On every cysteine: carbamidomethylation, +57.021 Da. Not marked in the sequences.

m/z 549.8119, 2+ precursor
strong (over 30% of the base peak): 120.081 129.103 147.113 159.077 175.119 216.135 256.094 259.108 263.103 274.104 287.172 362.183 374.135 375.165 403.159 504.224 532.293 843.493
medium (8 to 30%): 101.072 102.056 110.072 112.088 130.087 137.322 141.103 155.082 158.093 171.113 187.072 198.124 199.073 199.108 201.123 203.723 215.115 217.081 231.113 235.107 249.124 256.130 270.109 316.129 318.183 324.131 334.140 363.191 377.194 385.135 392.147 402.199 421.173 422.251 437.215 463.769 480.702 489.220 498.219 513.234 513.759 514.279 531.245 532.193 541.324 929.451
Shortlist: no reliable match
Measured neutral mass: 1097.609 Da

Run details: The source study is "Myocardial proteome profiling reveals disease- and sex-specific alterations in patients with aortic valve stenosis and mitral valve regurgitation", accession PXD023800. Sample species: Homo sapiens. The sample: run type: pooled QC; method: Q Exactive HF-X, label-free data-dependent acquisition, unfractionated. Proteolysis: trypsin. The experiment used HCD for fragmentation.